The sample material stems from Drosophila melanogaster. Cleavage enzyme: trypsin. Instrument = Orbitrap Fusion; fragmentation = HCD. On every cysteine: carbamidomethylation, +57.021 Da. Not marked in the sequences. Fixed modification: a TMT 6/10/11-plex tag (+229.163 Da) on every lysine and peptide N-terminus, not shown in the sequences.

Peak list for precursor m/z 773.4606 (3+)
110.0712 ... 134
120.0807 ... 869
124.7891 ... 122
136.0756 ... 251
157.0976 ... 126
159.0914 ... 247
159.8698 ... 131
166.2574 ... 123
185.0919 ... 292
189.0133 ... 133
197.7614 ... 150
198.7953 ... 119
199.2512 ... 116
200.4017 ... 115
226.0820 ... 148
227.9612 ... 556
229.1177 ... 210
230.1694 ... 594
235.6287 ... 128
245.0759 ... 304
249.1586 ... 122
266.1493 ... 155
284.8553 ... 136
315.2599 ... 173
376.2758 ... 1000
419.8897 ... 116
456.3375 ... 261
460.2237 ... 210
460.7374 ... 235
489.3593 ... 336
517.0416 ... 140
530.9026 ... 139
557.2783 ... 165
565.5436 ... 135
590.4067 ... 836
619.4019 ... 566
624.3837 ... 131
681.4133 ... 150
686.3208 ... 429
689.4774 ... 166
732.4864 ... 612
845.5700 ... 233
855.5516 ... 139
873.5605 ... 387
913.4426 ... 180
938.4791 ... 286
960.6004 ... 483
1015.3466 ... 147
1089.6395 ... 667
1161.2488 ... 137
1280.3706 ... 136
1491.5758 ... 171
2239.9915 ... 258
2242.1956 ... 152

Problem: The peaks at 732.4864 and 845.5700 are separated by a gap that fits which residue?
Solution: Spacing 113.0836 -> leucine or isoleucine (L/I), residue mass 113.0841.

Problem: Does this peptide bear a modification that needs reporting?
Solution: No modification to report.

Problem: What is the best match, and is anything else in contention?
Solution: LLYLLDEINEPSVTLK, 0.99

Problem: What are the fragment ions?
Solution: 136.08 = Imm-Y; 157.10 = internal PS-CO; 185.09 = internal PS; 229.12 = internal LD; 230.17 = whole tag; 245.08 = internal DE; 315.26 = a1; 376.28 = y1; 456.34 = b2; 489.36 = y2; 590.41 = y3; 619.40 = b3; 689.48 = y4; 732.49 = b4; 845.57 = b5; 855.55 = y6-H2O; 873.56 = y6; 960.60 = b6; 1089.64 = b7

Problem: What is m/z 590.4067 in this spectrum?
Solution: Assignment for m/z 590.4067: y3, i.e. the last 3 residues (TLK), charge 1+.

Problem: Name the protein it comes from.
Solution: Cytochrome c oxidase subunit 2 (mt:CoII, P00408), residues 83 to 98; the same sequence is also encoded elsewhere (other genes: 2).